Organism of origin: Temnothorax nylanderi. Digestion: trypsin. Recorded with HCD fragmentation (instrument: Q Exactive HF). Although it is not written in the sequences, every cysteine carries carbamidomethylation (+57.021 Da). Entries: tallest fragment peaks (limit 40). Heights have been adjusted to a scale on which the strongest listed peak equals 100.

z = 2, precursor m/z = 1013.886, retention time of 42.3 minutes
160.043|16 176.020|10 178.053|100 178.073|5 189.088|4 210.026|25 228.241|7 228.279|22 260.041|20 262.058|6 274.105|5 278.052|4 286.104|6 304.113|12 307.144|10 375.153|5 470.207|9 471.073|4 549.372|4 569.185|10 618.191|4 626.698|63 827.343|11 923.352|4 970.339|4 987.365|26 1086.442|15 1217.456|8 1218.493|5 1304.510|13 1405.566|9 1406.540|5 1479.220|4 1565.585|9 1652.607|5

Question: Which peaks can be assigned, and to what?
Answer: 987.365 -> y8; 1086.442 -> y9; 1304.510 -> y11; 304.113 -> b3; 827.343 -> y7; 307.144 -> y2; 1565.585 -> y13; 1405.566 -> y12; 470.207 -> y3; 286.104 -> b3-H2O; 1652.607 -> y14; 375.153 -> b4; 274.105 -> internal-SDA; 189.088 -> b2; 970.339 -> y8-NH3

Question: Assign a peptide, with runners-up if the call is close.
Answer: TSDASCTSMVCGGNEYCK, probability 99%

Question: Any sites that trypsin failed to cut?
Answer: Count: 0.

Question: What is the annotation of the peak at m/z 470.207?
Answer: The peak at m/z 470.207 is y3: the last 3 residues (YCK), charge 1+.

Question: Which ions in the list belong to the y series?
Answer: y2, y3, y7, y8, y9, y11, y12, y13 and y14.